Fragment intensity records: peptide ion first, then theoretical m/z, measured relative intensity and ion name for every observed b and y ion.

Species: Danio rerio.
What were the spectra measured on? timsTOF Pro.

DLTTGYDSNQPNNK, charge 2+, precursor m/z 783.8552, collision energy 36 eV
1237.544|132 (y11)
1192.512|42 (b11)
1136.497|236 (y10)
1095.459|108 (b10)
1079.475|236 (y9)
967.400|42 (b9)
916.412|141 (y8)
853.357|42 (b8)
801.385|292 (y7)
766.325|42 (b7)
714.353|52 (y6)
651.298|90 (b6)
600.310|259 (y5)
488.235|212 (b5)
472.251|999 (y4)
431.214|42 (b4)
375.199|47 (y3)
330.166|47 (b3)
261.156|179 (y2)
229.118|122 (b2)

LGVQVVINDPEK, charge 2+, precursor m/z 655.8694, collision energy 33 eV
1197.647|246 (y11)
1164.626|119 (b11)
1041.557|301 (y9)
1035.583|55 (b10)
938.531|132 (b9)
913.499|433 (y8)
823.504|228 (b8)
814.430|981 (y7)
715.362|360 (y6)
709.461|169 (b7)
602.278|584 (y5)
596.377|233 (b6)
497.308|766 (b5)
488.235|324 (y4)
398.240|679 (b4)
373.208|999 (y3)
276.155|132 (y2)
270.181|224 (b3)

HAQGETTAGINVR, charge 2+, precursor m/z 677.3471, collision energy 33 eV
1216.628|107 (y12)
1145.591|999 (y11)
1080.507|213 (b11)
1017.532|271 (y10)
966.464|427 (b10)
960.511|437 (y9)
853.380|175 (b9)
831.468|601 (y8)
796.358|213 (b8)
730.421|708 (y7)
725.321|340 (b7)
629.373|640 (y6)
624.274|466 (b6)
558.336|495 (y5)
523.226|504 (b5)
501.314|417 (y4)
394.183|97 (b4)
388.230|562 (y3)
337.162|291 (b3)
209.103|204 (b2)

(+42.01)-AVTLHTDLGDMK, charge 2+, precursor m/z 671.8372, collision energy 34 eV
1196.562|145 (b11)
1130.551|131 (y10)
1065.521|355 (b10)
1029.503|59 (y9)
950.494|118 (b9)
916.419|177 (y8)
893.473|223 (b8)
780.389|309 (b7)
779.360|250 (y7)
678.313|506 (y6)
665.362|256 (b6)
564.314|151 (b5)
563.286|329 (y5)
450.202|296 (y4)
427.255|250 (b4)
393.180|145 (y3)
314.171|513 (b3)
278.153|999 (y2)
213.123|217 (b2)

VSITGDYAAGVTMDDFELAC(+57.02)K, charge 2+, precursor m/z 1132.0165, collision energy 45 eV
1527.682|143 (y14)
1456.645|500 (y13)
1385.608|143 (y12)
1328.586|342 (y11)
1229.518|642 (y10)
1135.563|143 (b12)
1128.470|128 (y9)
1034.515|414 (b11)
997.430|128 (y8)
935.447|485 (b10)
882.403|128 (y7)
878.425|328 (b9)
807.388|671 (b8)
767.376|271 (y6)
736.351|285 (b7)
620.307|999 (y5)
573.288|214 (b6)
491.265|314 (y4)
401.239|385 (b4)
378.181|500 (y3)
300.192|856 (b3)

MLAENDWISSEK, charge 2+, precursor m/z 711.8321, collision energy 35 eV
1178.532|454 (y10)
1107.495|204 (y9)
978.453|999 (y8)
864.410|204 (y7)
749.383|795 (y6)
674.281|726 (b6)
563.304|545 (y5)
559.254|250 (b5)
450.219|795 (y4)
445.212|659 (b4)
363.187|976 (y3)
316.169|659 (b3)
276.155|772 (y2)
245.132|726 (b2)

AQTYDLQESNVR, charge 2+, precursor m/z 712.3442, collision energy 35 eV
1224.585|529 (y10)
1150.501|76 (b10)
1123.538|672 (y9)
960.474|730 (y8)
949.426|84 (b8)
845.448|798 (y7)
820.384|252 (b7)
732.363|965 (y6)
692.325|84 (b6)
604.305|999 (y5)
579.241|235 (b5)
475.262|814 (y4)
464.214|479 (b4)
388.230|420 (y3)
301.151|688 (b3)
274.187|227 (y2)
200.103|495 (b2)

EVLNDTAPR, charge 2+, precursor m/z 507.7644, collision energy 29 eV
885.479|183 (y8)
786.410|616 (y7)
673.326|516 (y6)
559.283|412 (y5)
444.257|999 (y4)
343.209|250 (y3)
272.172|175 (y2)
229.118|175 (b2)

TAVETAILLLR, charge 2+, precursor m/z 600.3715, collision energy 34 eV
1098.688|230 (y10)
1027.651|871 (y9)
928.583|640 (y8)
799.540|999 (y7)
799.456|845 (b8)
698.492|563 (y6)
627.455|256 (y5)
514.371|282 (y4)

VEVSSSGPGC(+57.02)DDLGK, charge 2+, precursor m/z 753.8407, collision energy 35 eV
1278.563|509 (y13)
1179.495|618 (y12)
1092.463|890 (y11)
1005.431|745 (y10)
960.409|672 (b10)
918.399|654 (y9)
861.377|599 (y8)
800.378|745 (b9)
764.324|799 (y7)
707.303|436 (y6)
646.304|745 (b7)
589.283|654 (b6)
547.272|472 (y5)
502.251|908 (b5)
432.245|563 (y4)
415.219|472 (b4)
328.187|999 (b3)
317.218|164 (y3)
229.118|781 (b2)

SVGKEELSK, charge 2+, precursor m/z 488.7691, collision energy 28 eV
889.499|163 (y8)
830.425|104 (b8)
790.430|999 (y7)
743.393|94 (b7)
733.409|281 (y6)
630.309|123 (b6)
605.314|268 (y5)
501.267|62 (b5)
476.271|153 (y4)
372.224|115 (b4)
347.229|147 (y3)

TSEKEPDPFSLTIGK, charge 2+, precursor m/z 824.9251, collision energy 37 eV
1445.716|99 (b13)
1332.632|252 (b12)
1331.721|428 (y12)
1231.584|406 (b11)
1203.626|154 (y11)
1118.500|241 (b10)
1074.583|209 (y10)
1031.468|198 (b9)
862.503|132 (y8)
787.347|637 (b7)
765.451|99 (y7)
672.320|132 (b6)
618.382|384 (y6)
575.267|823 (b5)
446.225|999 (b4)
418.266|154 (y4)
317.218|922 (y3)
204.134|889 (y2)

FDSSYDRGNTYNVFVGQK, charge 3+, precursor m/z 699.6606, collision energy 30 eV
1519.645|100 (b13)
1143.470|500 (b10)
1055.552|330 (y9)
975.935|260 (b17^2)
975.453|529 (y17^2)
917.940|629 (y16^2)
911.905|420 (b16^2)
874.424|340 (y15^2)
830.908|120 (y14^2)
791.441|529 (y7)
760.326|509 (b13^2)
749.376|729 (y13^2)
710.792|460 (b12^2)
691.862|589 (y12^2)
677.398|230 (y6)
600.230|480 (b5)
578.330|999 (y5)
572.239|529 (b10^2)
521.715|500 (b9^2)
477.756|729 (y8^2)
437.167|100 (b4)
431.261|190 (y4)
350.135|400 (b3)
332.193|569 (y3)
263.103|410 (b2)